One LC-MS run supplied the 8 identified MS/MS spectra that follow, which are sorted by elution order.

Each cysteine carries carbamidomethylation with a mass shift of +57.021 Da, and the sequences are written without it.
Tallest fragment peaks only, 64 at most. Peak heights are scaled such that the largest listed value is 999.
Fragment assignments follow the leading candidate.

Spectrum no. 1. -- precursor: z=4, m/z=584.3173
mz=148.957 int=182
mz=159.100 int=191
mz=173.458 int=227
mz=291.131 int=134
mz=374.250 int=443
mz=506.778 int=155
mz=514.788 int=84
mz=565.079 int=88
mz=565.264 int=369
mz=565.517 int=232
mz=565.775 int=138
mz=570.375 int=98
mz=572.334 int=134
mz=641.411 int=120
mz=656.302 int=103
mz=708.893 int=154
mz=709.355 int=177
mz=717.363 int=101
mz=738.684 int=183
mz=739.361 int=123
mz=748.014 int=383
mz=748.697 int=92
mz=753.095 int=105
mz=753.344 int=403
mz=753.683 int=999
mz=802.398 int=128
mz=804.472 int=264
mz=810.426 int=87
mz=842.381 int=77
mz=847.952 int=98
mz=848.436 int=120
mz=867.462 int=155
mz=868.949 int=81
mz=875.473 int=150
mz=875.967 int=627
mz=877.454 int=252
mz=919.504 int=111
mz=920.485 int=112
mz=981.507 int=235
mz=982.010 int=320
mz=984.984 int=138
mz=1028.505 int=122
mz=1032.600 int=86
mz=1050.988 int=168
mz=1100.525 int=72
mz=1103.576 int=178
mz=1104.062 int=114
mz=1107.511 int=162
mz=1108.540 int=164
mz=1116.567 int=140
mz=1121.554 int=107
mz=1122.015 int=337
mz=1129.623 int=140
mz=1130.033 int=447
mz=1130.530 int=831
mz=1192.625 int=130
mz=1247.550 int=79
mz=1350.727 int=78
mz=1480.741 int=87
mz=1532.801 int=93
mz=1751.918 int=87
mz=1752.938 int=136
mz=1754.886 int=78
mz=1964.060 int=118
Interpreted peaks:
c3	374.250
c5	570.375
z11²⁺	572.334
c6	641.411
z13²⁺	708.893
c7	804.472
c8	919.504
z18²⁺	981.507
z18²⁺+i	982.010
c9	1032.600
c10	1192.625
z14+H	1532.801
Call: SLRVPAYDLCSAESANLVLKK
Match probability: 0.90
Also possible: none
Source protein: von Willebrand factor A domain-containing protein 5A (Vwa5a, Q99KC8) | Residues the ladder does not order: S1-R3, V4-P5, S11-K21

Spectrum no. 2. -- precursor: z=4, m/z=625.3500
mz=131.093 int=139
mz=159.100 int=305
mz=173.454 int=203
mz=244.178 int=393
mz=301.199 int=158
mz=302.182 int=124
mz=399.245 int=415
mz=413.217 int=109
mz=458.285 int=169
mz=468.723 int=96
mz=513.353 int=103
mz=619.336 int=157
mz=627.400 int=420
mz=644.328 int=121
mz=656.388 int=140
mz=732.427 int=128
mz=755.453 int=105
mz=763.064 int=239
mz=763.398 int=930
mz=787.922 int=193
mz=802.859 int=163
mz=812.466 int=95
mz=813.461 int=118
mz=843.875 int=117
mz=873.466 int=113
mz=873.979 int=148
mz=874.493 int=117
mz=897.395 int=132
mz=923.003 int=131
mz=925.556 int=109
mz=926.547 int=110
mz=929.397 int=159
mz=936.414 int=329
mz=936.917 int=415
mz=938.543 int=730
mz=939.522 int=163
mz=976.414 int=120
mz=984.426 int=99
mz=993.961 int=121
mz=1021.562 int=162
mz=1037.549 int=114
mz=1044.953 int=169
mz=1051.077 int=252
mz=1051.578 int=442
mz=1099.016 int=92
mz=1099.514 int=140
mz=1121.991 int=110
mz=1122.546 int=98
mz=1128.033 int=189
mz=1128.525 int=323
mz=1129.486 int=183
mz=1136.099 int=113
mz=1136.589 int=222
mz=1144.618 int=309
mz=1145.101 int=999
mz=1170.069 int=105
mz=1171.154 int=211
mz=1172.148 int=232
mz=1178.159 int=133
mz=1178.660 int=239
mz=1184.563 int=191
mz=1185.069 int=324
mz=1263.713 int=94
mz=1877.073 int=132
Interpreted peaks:
z1	159.100
c3	399.245
z4	458.285
c11²⁺	619.336
z6	656.388
z7	755.453
c14²⁺	787.922
z8	812.466
z9	925.556
c19²⁺	1021.562
c9	1037.549
z20²⁺	1051.077
z20²⁺+i	1051.578
c22²⁺	1171.154
Call: QRPEPQQVGTVSLHLGVTPSVLR
Match probability: 0.90
Also possible: none
Source protein: Tripeptidyl-peptidase 1 (Tpp1, O89023) | Residues the ladder does not order: Q1-P3, E4-G9, T10-V11, S12-H14, T18-P19, S20-L22

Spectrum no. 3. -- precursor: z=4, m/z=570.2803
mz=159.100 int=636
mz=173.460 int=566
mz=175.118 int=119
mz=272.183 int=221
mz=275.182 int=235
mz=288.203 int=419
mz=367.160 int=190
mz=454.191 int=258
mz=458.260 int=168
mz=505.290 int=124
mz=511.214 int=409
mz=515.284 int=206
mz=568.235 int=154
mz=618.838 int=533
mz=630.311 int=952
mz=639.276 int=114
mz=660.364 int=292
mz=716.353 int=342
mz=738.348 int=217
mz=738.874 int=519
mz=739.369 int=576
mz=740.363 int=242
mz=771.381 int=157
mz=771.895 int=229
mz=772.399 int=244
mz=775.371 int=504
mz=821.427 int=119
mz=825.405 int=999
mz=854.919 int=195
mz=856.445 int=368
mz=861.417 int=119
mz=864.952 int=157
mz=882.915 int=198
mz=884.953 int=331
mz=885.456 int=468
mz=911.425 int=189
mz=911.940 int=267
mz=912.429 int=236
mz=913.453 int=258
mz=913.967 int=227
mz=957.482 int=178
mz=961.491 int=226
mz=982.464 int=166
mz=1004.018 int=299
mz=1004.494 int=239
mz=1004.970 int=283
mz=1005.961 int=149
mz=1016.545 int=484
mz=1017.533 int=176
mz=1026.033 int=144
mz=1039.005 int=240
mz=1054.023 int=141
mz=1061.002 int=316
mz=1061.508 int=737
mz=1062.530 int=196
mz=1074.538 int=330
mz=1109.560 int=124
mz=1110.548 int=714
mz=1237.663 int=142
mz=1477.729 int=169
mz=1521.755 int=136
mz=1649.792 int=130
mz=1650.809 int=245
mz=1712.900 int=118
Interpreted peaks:
z1	159.100
y1	175.118
z2	272.183
y2	288.203
c3	367.160
c4	454.191
z3	458.260
c5	511.214
z4	515.284
c6	568.235
z5	630.311
c7	639.276
z19³⁺	716.353
c8	738.348
z12²⁺	771.381
y6	775.371
c15²⁺	825.405
z14²⁺	856.445
c16²⁺	882.915
z15²⁺	884.953
z15²⁺+i	885.456
c17²⁺	911.425
z16²⁺	913.453
c19²⁺	1061.002
c19²⁺+i	1061.508
c15	1649.792
c15+i	1650.809
Call: DAYSGGAVNLYHVREDGWIR
Match probability: 0.99
Also possible: none
Source protein: Proteasome subunit beta type-5 (Psmb5, O55234) | Residues the ladder does not order: A2-Y3, N9-E15

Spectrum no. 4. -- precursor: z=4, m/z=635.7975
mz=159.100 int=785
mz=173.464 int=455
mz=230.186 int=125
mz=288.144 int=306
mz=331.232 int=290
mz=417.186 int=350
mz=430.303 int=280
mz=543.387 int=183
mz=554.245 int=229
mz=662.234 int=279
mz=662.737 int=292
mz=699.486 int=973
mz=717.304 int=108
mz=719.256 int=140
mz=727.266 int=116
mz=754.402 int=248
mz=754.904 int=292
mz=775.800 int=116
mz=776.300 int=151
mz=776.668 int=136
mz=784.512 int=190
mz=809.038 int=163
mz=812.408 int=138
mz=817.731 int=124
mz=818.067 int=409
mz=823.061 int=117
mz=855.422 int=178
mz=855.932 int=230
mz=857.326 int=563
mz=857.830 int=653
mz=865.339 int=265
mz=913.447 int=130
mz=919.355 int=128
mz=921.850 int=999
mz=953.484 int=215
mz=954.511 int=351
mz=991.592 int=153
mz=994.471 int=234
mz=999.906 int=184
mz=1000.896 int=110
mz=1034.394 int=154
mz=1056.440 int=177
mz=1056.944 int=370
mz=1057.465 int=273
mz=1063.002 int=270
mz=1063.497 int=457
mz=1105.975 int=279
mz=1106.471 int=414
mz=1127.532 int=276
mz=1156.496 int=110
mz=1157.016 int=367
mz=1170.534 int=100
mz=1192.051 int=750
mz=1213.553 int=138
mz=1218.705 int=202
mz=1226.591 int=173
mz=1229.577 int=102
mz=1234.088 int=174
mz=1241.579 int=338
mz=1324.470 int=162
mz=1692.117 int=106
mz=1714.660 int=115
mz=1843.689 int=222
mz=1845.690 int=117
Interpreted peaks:
z1	159.100
c2	230.186
z2	288.144
c3	331.232
z3	417.186
c4	430.303
c5	543.387
z4	554.245
z10²⁺	662.234
z10²⁺+i	662.737
c6	699.486
z5	717.304
z11²⁺	719.256
c12²⁺	754.402
c12²⁺+i	754.904
z12²⁺	775.800
z12²⁺+i	776.300
z19³⁺	809.038
c14²⁺	855.422
z13²⁺	857.326
z13²⁺+i	857.830
z7	919.355
z14²⁺	921.850
c8	991.592
c16²⁺	994.471
z15²⁺	999.906
z8	1034.394
z16²⁺	1056.440
z16²⁺+i	1056.944
c17²⁺	1063.002
c17²⁺+i	1063.497
z17²⁺	1105.975
z17²⁺+i	1106.471
c18²⁺	1127.532
z18²⁺	1156.496
c19²⁺	1192.051
c10	1218.705
z10+H	1324.470
z13+H	1714.660
Call: VLTVLREYINECDSDYHEER
Match probability: 0.99
Also possible: none
Source protein: Ubiquitin carboxyl-terminal hydrolase 9X (Usp9x, P70398) | Residues the ladder does not order: E11-C12

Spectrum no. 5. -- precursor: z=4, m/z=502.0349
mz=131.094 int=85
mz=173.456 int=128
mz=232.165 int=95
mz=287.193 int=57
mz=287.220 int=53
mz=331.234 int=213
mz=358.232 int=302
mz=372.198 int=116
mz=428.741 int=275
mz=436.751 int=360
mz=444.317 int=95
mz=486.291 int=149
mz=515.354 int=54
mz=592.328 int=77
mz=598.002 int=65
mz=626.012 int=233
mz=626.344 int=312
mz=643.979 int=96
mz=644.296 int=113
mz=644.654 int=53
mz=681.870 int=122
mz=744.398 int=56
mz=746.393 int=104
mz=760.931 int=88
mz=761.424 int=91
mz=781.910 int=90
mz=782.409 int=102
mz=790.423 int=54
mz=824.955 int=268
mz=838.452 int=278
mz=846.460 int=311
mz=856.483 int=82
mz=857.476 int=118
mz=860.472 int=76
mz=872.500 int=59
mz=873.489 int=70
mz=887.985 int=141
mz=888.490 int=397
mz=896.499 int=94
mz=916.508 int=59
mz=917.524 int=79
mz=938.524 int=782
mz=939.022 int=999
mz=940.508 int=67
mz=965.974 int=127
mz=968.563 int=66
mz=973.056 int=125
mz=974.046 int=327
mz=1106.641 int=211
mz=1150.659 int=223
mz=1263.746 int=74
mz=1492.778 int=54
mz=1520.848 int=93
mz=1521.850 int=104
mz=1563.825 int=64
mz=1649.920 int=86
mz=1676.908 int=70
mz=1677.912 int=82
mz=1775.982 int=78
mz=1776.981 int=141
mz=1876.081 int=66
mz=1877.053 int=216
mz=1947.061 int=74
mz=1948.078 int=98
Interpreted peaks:
z1	131.094
c2	232.165
z2	287.193
c3	331.234
z3	358.232
z6²⁺	372.198
z7²⁺	428.741
c4	444.317
z4	486.291
c5	515.354
z15³⁺	592.328
c16³⁺	626.012
c16³⁺+i	626.344
z11²⁺	681.870
z6+H	744.398
z12²⁺	746.393
c13²⁺	760.931
z13²⁺	781.910
z13²⁺+i	782.409
c14²⁺	824.955
z14²⁺	838.452
z7	856.483
c15²⁺	860.472
z15²⁺	887.985
c16²⁺	938.524
c16²⁺+i	939.022
c10	1150.659
c11	1263.746
z12+H	1492.778
c13	1520.848
c13+i	1521.850
z13+H	1563.825
z14+H	1676.908
z14+H+i	1677.912
z15+H	1775.982
z15+H+i	1776.981
Call: LTVIAEQIQHLQEQARK
Match probability: 0.99
Also possible: none
Source protein: Uncharacterized protein C1orf50 homolog (Q5EBG8) | Residues the ladder does not order: L1-T2, Q7-H10, Q12-E13

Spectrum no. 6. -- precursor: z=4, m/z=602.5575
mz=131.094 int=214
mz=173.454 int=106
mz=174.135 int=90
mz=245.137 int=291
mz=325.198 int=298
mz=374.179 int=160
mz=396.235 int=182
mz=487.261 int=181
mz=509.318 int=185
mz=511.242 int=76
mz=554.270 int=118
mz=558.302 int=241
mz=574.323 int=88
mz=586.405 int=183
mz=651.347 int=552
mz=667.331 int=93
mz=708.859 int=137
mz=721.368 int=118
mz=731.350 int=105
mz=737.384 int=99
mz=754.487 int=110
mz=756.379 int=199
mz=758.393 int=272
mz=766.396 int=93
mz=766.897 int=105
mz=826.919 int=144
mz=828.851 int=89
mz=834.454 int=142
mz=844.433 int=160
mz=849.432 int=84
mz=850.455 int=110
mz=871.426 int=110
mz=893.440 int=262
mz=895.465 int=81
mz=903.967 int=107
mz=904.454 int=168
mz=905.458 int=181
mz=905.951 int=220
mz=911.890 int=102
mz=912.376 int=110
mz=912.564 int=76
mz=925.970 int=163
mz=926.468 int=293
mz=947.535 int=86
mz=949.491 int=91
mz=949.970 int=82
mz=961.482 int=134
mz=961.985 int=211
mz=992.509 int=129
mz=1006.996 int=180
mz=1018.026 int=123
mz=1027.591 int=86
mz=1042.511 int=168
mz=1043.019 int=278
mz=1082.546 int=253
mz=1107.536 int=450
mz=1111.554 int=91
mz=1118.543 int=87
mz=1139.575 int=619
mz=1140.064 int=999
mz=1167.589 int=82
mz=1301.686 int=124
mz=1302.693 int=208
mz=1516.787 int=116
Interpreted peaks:
z1	131.094
z2	245.137
c3	325.198
z3	374.179
c4	396.235
z4	487.261
c5	509.318
c10²⁺	554.270
z5	558.302
y5	574.323
z11²⁺	651.347
z12²⁺	708.859
z6	721.368
c13²⁺	731.350
y6	737.384
c7	756.379
z13²⁺	758.393
z14²⁺	826.919
z7	834.454
c15²⁺	844.433
c8	893.440
c16²⁺	925.970
c16²⁺+i	926.468
z8	947.535
c17²⁺	961.482
c17²⁺+i	961.985
c9	992.509
z17²⁺	1006.996
c18²⁺	1018.026
z18²⁺	1042.511
z18²⁺+i	1043.019
c19²⁺	1082.546
c10	1107.536
c20²⁺	1139.575
z11	1301.686
z11+H	1302.693
z13+H	1516.787
Call: VAHALCSHVDEPQLLYAIENK
Match probability: 0.99
Also possible: none
Source protein: Ryanodine receptor 2 (Ryr2, E9Q401) | Residues the ladder does not order: V1-H3, C6-S7, E11-Q13

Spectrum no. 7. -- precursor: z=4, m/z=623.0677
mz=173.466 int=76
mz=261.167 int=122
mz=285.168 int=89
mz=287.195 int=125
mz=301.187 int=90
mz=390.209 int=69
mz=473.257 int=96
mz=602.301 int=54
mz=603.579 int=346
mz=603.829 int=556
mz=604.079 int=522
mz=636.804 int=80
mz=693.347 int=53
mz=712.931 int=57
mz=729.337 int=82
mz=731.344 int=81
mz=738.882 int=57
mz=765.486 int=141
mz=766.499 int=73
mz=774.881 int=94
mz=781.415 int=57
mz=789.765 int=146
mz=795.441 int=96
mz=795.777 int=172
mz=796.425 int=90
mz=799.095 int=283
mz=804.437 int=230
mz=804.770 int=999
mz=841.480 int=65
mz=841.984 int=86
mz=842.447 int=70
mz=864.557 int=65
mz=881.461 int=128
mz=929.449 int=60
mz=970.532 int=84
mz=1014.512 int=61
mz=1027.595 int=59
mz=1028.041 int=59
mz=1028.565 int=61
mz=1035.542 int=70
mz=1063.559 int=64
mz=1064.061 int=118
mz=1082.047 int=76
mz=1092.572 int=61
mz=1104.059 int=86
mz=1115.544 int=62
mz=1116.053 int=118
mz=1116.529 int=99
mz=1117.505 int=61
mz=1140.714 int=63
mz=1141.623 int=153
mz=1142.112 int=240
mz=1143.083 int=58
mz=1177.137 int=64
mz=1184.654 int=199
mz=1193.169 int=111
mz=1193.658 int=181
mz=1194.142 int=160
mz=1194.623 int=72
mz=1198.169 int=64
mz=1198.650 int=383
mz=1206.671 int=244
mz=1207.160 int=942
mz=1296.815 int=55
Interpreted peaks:
c2	261.167
z3	285.168
y3	301.187
c3	390.209
z7	729.337
z14²⁺	738.882
c13²⁺	781.415
c15²⁺	881.461
z9	929.449
c8	1014.512
z20²⁺	1115.544
z20²⁺+i	1116.053
Call: SREQFSYVLPTVHSLEPSMGPK
Match probability: 0.90
Also possible: none
Source protein: Plexin-D1 (Plxnd1, Q3UH93) | Residues the ladder does not order: S1-R2, Q4-V8, L9-H13, S14-L15, E16-M19, G20-K22

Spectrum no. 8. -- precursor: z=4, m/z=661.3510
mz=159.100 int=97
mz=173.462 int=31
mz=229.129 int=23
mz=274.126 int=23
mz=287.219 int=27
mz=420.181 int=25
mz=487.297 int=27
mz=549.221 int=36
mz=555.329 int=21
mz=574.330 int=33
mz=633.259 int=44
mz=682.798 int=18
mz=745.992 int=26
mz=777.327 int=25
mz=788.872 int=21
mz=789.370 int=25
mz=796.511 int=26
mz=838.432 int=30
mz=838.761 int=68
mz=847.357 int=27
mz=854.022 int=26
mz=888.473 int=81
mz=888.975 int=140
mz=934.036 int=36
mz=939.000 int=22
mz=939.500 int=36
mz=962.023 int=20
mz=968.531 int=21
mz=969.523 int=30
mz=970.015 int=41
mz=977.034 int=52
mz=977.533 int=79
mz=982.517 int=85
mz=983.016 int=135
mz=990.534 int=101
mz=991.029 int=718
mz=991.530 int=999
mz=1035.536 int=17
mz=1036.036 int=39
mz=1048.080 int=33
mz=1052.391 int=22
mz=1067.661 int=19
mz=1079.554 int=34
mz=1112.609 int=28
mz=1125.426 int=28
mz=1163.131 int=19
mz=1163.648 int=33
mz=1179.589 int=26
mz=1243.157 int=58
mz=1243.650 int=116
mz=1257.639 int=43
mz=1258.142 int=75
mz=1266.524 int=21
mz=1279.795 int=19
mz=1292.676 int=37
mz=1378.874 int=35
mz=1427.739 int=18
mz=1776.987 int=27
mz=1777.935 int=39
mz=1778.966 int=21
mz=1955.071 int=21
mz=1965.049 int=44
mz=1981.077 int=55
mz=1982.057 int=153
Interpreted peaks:
z1	159.100
c2	287.219
z3	420.181
c4	487.297
z4	549.221
c5	574.330
z10²⁺	633.259
z11²⁺	682.798
z6	777.327
z13²⁺	788.872
z13²⁺+i	789.370
c15²⁺	796.511
z22³⁺	838.432
z22³⁺+i	838.761
c16²⁺	854.022
c17²⁺	934.036
c18²⁺	991.530
z18²⁺	1035.536
z18²⁺+i	1036.036
c19²⁺	1048.080
z8	1052.391
c10	1067.661
c20²⁺	1112.609
y9	1125.426
c21²⁺	1163.131
c22²⁺	1243.157
c22²⁺+i	1243.650
z10+H	1266.524
c12	1279.795
c13	1378.874
c18-H	1981.077
c18	1982.057
Call: LREASIPLGILVVRGDCDLETCR
Match probability: 0.99
Also possible: none
Source protein: Diacylglycerol kinase iota (Dgki, D3YWQ0) | Residues the ladder does not order: E3-A4, I6-I10, L11-V12, R14-G15

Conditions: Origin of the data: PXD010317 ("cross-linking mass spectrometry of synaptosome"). Origin (species): Mus musculus. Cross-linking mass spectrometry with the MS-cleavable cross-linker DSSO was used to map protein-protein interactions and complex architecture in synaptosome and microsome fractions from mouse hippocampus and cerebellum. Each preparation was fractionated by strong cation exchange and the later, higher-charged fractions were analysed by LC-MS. The digestion used trypsin. The mass spectrometer used was LTQ Orbitrap Elite, with ETD as the fragmentation method.